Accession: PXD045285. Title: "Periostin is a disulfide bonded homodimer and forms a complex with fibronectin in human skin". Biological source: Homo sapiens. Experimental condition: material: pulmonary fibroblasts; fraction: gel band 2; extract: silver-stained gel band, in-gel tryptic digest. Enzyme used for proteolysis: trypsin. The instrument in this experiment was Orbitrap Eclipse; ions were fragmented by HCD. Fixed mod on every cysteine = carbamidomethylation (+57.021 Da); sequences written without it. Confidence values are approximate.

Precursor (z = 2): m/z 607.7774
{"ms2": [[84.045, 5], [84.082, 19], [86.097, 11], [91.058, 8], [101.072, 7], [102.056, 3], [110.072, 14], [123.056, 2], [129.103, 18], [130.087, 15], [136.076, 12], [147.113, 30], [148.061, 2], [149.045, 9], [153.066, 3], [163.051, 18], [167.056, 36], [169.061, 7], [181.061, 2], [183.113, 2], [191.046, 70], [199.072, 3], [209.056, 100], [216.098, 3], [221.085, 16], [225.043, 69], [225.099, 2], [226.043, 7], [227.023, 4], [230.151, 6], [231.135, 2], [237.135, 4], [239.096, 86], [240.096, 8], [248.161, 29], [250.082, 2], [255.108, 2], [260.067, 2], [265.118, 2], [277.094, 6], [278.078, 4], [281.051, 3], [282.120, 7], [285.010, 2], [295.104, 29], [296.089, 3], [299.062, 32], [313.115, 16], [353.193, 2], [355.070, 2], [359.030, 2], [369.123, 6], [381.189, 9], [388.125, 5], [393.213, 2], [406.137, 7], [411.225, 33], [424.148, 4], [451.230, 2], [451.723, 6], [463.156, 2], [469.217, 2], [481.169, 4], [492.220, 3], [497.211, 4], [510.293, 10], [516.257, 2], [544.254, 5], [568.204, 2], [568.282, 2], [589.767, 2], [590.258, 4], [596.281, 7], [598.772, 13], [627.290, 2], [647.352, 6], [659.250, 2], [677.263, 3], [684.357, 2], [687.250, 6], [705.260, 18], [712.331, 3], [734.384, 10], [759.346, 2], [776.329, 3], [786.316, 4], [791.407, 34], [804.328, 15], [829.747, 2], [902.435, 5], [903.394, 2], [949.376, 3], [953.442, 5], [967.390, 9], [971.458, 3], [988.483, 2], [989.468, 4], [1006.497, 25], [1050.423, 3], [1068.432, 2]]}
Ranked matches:
  EGSQGSHVYTK and a sodium ion in place of a proton (+21.982 Da), position not fixed by the fragments, probability 90%
Taxon: Bos taurus | Precursor neutral mass: 1213.540 Da
Ions assigned:
m/z 84.045: Imm-Q-NH3
m/z 84.082: Imm-K-NH3
m/z 101.072: Imm-Q
m/z 110.072: Imm-H
m/z 129.103: y1-H2O
m/z 130.087: y1-NH3
m/z 136.076: Imm-Y
m/z 147.113: y1
m/z 181.061: a2
m/z 191.046: b2-H2O
m/z 209.056: b2
m/z 216.098: int SQ
m/z 225.099: int SH
m/z 230.151: y2-H2O
m/z 231.135: y2-NH3
m/z 237.135: int HV
m/z 248.161: y2
m/z 265.118: int YT
m/z 278.078: b3-H2O
m/z 282.120: int GSH
m/z 296.089: b3
m/z 381.189: int GSHV
m/z 393.213: y3-H2O
m/z 406.137: b4-H2O
m/z 411.225: y3
m/z 424.148: b4
m/z 451.230: y8-H2O 2+
m/z 451.723: y8-NH3 2+
m/z 463.156: b5-H2O
m/z 481.169: b5
m/z 510.293: y4
m/z 568.204: b6
m/z 598.772: prec-H2O 2+
m/z 647.352: y5
m/z 677.263: a7
m/z 687.250: b7-H2O
m/z 705.260: b7
m/z 734.384: y6
m/z 776.329: a8
m/z 786.316: b8-H2O
m/z 791.407: y7
m/z 804.328: b8
m/z 902.435: y8-NH3
m/z 949.376: b9-H2O
m/z 967.390: b9
m/z 988.483: y9-H2O
m/z 989.468: y9-NH3
m/z 1006.497: y9
m/z 1050.423: b10-H2O
m/z 1068.432: b10